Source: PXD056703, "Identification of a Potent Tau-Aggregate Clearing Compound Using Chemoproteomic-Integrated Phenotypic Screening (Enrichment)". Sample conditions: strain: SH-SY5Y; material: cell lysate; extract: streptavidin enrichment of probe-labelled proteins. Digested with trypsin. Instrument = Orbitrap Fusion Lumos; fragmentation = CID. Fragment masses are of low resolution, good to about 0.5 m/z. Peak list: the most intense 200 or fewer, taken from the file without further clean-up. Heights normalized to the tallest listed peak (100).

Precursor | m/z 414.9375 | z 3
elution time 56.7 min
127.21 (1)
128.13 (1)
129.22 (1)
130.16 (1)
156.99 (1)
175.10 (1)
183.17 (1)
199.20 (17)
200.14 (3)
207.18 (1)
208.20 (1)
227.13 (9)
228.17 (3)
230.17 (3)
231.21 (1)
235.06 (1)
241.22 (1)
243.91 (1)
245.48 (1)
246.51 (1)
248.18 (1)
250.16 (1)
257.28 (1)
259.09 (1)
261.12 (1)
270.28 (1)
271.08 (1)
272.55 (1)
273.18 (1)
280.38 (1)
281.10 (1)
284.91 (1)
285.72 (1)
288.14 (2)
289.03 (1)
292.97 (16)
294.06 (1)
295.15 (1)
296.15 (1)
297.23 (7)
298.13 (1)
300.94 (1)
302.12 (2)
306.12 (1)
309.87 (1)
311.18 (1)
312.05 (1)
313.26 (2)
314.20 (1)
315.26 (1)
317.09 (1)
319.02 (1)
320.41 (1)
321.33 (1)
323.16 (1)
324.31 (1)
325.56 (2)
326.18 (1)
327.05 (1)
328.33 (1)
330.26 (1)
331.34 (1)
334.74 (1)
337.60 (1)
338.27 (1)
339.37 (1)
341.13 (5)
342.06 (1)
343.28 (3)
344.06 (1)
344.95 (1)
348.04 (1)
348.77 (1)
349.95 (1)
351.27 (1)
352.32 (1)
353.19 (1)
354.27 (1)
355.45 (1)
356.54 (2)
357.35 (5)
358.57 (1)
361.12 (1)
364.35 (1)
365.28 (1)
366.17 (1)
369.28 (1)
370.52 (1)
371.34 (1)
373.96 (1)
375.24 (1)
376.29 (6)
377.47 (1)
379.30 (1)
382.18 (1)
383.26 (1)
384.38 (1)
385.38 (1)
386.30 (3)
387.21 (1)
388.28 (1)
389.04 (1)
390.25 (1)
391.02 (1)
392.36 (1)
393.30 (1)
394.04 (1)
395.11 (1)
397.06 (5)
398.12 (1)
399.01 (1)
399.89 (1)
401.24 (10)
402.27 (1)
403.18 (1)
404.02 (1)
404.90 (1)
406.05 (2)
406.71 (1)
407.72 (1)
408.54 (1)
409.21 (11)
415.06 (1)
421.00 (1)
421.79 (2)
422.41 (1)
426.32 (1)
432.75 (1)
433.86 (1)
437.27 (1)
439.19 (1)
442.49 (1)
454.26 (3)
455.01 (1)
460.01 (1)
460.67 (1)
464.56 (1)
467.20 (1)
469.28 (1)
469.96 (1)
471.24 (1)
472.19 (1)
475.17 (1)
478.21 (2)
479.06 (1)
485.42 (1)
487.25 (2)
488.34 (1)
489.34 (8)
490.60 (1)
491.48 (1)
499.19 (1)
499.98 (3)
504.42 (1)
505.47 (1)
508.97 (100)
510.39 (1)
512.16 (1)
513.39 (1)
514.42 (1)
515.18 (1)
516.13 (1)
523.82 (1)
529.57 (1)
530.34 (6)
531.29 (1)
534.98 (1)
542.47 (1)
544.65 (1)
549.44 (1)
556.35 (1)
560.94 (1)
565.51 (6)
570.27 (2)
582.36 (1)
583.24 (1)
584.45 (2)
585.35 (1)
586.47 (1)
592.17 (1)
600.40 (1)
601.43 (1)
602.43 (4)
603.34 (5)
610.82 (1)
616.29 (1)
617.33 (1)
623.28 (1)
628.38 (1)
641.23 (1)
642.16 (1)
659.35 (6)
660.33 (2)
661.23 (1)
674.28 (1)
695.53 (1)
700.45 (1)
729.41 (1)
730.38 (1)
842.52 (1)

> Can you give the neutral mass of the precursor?
1241.791 Da, which is the difference m/z − 1.00728 multiplied by 3.

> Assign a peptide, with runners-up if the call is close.
LIK[+229.1629]EELIR
ID confidence: 0.99

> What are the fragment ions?
199.20 is a2, 227.13 is b2, 288.14 is y2, 292.97 is b3²⁺, 357.35 is b4²⁺, 401.24 is y3, 402.27 is y3 iso1, 409.21 is p-H2O³⁺, 421.79 is b5²⁺, 478.21 is b6²⁺, 508.97 is y6²⁺, 530.34 is y4, 531.29 is y4 iso1, 565.51 is y7²⁺, 659.35 is y5, 660.33 is y5 iso1